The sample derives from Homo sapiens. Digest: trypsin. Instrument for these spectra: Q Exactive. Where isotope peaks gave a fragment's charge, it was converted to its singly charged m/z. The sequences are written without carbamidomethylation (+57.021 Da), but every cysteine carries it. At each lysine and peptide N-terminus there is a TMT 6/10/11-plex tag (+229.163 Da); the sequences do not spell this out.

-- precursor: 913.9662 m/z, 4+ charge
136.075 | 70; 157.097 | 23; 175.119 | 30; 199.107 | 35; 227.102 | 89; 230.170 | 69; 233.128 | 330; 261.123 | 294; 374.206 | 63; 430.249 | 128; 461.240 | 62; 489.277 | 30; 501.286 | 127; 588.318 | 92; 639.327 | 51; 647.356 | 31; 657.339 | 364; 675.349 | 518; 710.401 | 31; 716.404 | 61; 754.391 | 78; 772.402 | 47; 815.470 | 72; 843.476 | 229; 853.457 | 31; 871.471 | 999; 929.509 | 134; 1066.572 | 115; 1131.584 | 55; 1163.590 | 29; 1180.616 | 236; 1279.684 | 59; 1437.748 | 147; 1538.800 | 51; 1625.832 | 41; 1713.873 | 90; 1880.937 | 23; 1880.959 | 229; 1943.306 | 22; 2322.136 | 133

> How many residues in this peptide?
Length: 33 residues.

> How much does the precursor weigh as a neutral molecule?
Take the m/z, subtract 1.00728, multiply what remains by 4, and you get 3651.836 Da.

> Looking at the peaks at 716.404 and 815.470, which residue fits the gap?
They sit 99.066 apart, and that matches valine (V) (residue mass 99.068).

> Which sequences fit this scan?
AEASSPVPYLSPETNPASSTSAVNHNVNLTNVR
Probability: 0.99

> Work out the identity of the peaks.
136.075 -> Imm-Y, 175.119 -> y1, 199.107 -> int. PE-CO, 227.102 -> int. PE, 230.170 -> cleaved tag, 233.128 -> int. PY-CO, 261.123 -> int. PY, 374.206 -> int. PYL, 430.249 -> b2, 461.240 -> int. PYLS, 489.277 -> y4, 501.286 -> b3, 588.318 -> b4, 647.356 -> a5, 657.339 -> b5-H2O, 675.349 -> b5, 716.404 -> y6, 754.391 -> b6-H2O, 772.402 -> b6, 815.470 -> y7, 843.476 -> a7, 853.457 -> b7-H2O, 871.471 -> b7, 929.509 -> y8, 1066.572 -> y9, 1131.584 -> b9, 1163.590 -> y10-NH3, 1180.616 -> y10, 1279.684 -> y11, 1437.748 -> y13, 1538.800 -> y14, 1625.832 -> y15, 1880.959 -> y18, 2322.136 -> y22

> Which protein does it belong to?
Tight junction protein 1 (TJP1, Q07157), residues 923 to 955.